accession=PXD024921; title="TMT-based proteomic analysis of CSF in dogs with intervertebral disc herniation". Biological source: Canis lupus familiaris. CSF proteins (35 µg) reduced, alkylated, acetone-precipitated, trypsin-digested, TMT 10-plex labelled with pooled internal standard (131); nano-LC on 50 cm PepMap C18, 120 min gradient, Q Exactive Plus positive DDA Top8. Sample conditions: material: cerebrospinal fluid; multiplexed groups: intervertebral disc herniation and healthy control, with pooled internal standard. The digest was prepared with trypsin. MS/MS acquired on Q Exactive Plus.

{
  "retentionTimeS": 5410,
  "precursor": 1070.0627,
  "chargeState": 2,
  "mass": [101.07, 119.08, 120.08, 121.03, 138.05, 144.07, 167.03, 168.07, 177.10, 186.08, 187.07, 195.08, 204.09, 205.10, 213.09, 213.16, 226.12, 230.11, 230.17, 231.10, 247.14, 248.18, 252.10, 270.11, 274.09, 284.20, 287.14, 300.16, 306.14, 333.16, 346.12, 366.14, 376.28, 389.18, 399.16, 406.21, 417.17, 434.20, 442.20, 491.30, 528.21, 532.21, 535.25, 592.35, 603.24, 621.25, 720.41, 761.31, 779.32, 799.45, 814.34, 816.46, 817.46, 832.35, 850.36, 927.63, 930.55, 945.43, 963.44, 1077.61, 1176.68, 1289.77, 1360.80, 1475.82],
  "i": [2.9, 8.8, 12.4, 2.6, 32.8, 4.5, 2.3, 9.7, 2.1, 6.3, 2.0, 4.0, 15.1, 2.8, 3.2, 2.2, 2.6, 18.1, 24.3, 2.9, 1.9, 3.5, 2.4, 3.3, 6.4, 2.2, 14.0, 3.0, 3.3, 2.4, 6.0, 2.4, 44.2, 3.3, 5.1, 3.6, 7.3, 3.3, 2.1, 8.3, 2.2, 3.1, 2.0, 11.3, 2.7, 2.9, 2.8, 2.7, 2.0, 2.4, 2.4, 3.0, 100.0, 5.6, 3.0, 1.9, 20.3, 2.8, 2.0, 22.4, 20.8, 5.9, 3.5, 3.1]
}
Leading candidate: TQGFTEDAIVFLPQTDK(+229.16)
Estimated confidence: firm, 99%
Molecular formula: C94[13C]4H152N21[15N]O31
Error: +0.5 ppm
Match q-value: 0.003
Neutral mass: 2138.111 Da
Order not fixed by the main ion series: T1-Q2
Marked peaks:
mz,ion
101.07,immonium Q
120.08,immonium F
177.10,int. GF-CO
187.07,int. DA
205.10,int. GF
213.09,b2-NH3
213.16,int. IV
226.12,int. PQ
230.11,b2
230.17,cleaved tag
231.10,int. TE
247.14,int. VF
270.11,b3-NH3
284.20,int. AIV
287.14,b3
300.16,int. DAI
306.14,int. GFT
333.16,int. QGF
346.12,int. TED
376.28,y1
406.21,a4
434.20,b4
442.20,int. PQTD
491.30,y2
535.25,b5
592.35,y3
720.41,y4
761.31,b7-H2O
779.32,b7
799.45,y5-H2O
817.46,y5
832.35,b8-H2O
850.36,b8
930.55,y6
945.43,b9-H2O
963.44,b9
1077.61,y7
1176.68,y8
1289.77,y9
1360.80,y10
1475.82,y11